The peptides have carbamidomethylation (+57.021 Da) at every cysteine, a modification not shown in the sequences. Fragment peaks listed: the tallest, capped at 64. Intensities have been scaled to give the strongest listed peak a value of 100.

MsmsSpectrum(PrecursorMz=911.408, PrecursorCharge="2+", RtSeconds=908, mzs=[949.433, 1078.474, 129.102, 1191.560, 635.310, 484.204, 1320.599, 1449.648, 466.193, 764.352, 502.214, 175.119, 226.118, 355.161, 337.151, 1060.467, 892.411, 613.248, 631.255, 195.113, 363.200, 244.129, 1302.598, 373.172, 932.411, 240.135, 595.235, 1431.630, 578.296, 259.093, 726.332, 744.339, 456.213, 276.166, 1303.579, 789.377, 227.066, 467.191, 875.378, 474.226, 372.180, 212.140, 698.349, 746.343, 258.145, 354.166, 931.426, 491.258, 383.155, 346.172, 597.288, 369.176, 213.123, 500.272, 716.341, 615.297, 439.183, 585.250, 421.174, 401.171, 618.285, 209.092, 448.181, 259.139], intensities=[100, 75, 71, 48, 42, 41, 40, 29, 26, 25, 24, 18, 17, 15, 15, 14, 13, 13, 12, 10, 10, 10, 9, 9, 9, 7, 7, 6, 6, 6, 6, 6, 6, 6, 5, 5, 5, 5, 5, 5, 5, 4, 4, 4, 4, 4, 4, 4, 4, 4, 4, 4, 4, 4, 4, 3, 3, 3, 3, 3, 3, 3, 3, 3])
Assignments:
y1	175.119
y2	276.166
y3	363.200
y4	491.258
y5	578.296
y6	635.310
y7	764.352
y8	892.411
y9	949.433
y10	1078.474
y11	1191.560
y12	1320.599
y13	1449.648
y14²⁺	789.377
b3	373.172
b4	502.214
b5	631.255
b6	744.339
y2-NH3	259.139
y3-NH3	346.172
y4-NH3	474.226
y6-NH3	618.285
y7-H2O	746.343
y8-NH3	875.378
y9-H2O	931.426
y9-NH3	932.411
y10-H2O	1060.467
y12-H2O	1302.598
y12-NH3	1303.579
y13-H2O	1431.630
b2-H2O	227.066
b3-H2O	355.161
b4-H2O	484.204
b5-H2O	613.248
b6-H2O	726.332
b10-H2O²⁺	585.250
a6	716.341
int(KE-H2O)	240.135
int(DK)	244.129
int(KE)	258.145
int(EE)	259.093
int(KEEL)	500.272
Peptide matches: {"EDKEELEGQEGSQSTR": "99%"}
Modified residues: none; Molecular formula: C71H116N22O34; Share of listed intensity explained: 76%; Bond coverage: 14 of 15

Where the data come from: Sample conditions: run type: standard. MS2 fragmentation method: HCD. Sample: chemically synthesised peptides.